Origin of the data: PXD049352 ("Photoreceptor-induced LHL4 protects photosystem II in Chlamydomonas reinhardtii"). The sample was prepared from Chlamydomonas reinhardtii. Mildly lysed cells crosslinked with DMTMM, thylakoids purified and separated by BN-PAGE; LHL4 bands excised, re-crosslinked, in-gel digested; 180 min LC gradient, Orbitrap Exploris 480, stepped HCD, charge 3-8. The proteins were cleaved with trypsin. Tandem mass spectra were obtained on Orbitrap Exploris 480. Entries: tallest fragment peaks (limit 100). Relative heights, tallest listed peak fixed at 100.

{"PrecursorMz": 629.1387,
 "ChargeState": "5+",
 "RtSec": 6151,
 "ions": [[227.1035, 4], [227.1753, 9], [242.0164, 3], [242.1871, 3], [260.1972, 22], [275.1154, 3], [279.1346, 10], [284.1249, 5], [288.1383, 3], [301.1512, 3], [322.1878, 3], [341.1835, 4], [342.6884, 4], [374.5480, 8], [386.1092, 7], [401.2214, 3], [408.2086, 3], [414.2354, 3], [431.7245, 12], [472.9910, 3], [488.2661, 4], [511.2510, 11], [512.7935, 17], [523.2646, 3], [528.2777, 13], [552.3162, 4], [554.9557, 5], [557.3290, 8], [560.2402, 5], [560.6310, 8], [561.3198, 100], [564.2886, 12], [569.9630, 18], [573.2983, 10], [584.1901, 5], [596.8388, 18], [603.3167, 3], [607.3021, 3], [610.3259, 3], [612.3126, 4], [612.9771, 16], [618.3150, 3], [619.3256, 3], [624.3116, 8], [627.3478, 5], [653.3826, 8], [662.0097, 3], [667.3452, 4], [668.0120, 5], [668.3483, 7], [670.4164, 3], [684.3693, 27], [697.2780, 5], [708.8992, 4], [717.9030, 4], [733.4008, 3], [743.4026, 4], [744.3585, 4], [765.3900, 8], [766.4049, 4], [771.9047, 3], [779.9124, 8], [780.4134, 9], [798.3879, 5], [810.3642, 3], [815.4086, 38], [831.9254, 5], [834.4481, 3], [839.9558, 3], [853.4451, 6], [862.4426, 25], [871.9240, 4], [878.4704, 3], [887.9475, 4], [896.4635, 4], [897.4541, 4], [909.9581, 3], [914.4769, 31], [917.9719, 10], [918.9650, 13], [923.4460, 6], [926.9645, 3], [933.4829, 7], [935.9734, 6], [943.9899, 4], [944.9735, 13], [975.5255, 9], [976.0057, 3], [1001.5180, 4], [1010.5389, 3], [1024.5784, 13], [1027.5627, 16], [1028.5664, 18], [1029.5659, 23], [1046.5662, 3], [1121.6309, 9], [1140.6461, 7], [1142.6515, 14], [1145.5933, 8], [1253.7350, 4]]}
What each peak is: {"227.1035": "int. PE", "227.1753": "int. LI", "242.1871": "y2-H2O", "260.1972": "y2", "284.1249": "b3-NH3", "288.1383": "int. VGM", "301.1512": "b3", "342.6884": "b7^2", "374.5480": "y10^3", "401.2214": "int. GMVL", "408.2086": "b8^2", "414.2354": "b4", "511.2510": "b5-NH3", "512.7935": "y9^2", "528.2777": "b5", "552.3162": "y10-H2O^2", "554.9557": "y15^3", "557.3290": "y5", "561.3198": "y10^2", "584.1901": "int. PEGFE(+23.96)", "596.8388": "y11^2", "610.3259": "b6-NH3", "627.3478": "b6", "653.3826": "y12^2", "667.3452": "b7-NH3", "668.0120": "y18^3", "668.3483": "y18^3 isotope", "684.3693": "b7", "697.2780": "int. PEGFE(+23.96)L", "743.4026": "y20^3", "798.3879": "b8-NH3", "815.4086": "b8", "831.9254": "y15^2", "897.4541": "b9-NH3", "909.9581": "b17-H2O^2", "914.4769": "b9", "918.9650": "b17^2", "935.9734": "y17-H2O^2", "944.9735": "y17^2", "1001.5180": "y18^2", "1010.5389": "b10-NH3", "1024.5784": "y9", "1027.5627": "b10", "1028.5664": "b10 isotope", "1029.5659": "b10 2nd isotope", "1121.6309": "y10", "1140.6461": "b11", "1253.7350": "b12"}
Candidates, best first:
- KGDLNVGMVLILPEGFELAPPDRVPAEIK with an aluminium ion in place of three protons (+23.958 Da); the site is not settled | fairly confident, 90%
From protein: Cytochrome f (petA, P23577)
Neutral mass: 3140.657 Da